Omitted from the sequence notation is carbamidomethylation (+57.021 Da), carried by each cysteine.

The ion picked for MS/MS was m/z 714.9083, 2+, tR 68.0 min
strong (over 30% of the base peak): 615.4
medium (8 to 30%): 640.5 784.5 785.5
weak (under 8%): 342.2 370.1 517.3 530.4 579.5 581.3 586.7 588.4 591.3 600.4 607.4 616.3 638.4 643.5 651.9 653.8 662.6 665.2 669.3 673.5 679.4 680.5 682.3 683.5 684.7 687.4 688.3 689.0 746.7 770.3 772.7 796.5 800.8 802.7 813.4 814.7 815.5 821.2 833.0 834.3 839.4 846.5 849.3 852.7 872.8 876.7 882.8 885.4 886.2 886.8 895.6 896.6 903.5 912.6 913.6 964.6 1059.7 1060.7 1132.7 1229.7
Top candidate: [Formyl]-DLLFQPVAELKK [85%]
Modified residues: formylation on the N-terminus | Calculated monoisotopic mass: 1427.8024 Da | Share of listed intensity explained: 19% | From protein: ATP-dependent 6-phosphofructokinase, platelet type (Pfkp, Q9WUA3) | Location: 725-736
Labelled peaks: {"784.5": "y7", "1059.7": "y9", "530.4": "y9++", "643.5": "y11++", "370.1": "b3", "785.5": "y7 M+1", "1060.7": "y9 M+1"}

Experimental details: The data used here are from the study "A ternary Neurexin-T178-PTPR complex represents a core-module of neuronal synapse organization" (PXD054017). Species listed for the study: Mus musculus and Rattus norvegicus. Brain or neuron membrane fractions solubilized in CL-91, affinity-purified, run briefly on SDS-PAGE, lanes cut in two sections, in-gel trypsin digest; nanoLC C18, acetic acid/acetonitrile gradient, Orbitrap Elite (CID top10) or Q Exactive HF-X (HCD top25), positive mode. Sample conditions: material: brain membrane fraction; treatment: affinity purification with anti-RTN4R; method: Orbitrap Elite, CID top10. Digestion enzyme: trypsin. Fragment masses are of low resolution, good to about 0.5 m/z.